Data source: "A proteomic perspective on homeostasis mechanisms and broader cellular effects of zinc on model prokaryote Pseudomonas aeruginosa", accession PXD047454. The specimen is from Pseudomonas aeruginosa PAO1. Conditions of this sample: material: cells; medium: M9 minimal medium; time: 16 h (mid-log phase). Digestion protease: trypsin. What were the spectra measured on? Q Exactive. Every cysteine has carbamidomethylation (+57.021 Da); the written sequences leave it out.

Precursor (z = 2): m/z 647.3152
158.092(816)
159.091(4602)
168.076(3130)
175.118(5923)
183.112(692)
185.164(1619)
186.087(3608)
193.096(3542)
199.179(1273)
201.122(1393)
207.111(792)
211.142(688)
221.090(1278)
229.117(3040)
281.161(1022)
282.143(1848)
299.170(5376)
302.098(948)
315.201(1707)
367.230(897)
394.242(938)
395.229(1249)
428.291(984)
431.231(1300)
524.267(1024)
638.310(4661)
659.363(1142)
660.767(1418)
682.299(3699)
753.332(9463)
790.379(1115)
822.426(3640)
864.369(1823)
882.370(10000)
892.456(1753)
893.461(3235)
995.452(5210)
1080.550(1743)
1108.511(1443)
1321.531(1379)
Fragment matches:
ion	m/z
y(1) +R	175.118
y(5)	682.299
y(6) +A	753.332
y(7) +E	882.370
y(8) +L	995.452
b(2) +QG	186.087
b(3) +L	299.170
y(7)-H2O	864.369
b(2)-H2O	168.076
b(3)-H2O	281.161
b(3)-NH3	282.143
b(4)-H2O	394.242
b(4)-NH3	395.229
b(5)-NH3	524.267
a(2)	158.092
parent-H2O^2	638.310
Call: QGLLEACEFAR (confidence 99%)
Mods: only the fixed ones
Taxon: Pseudomonas aeruginosa
Observed mass: 1292.616 Da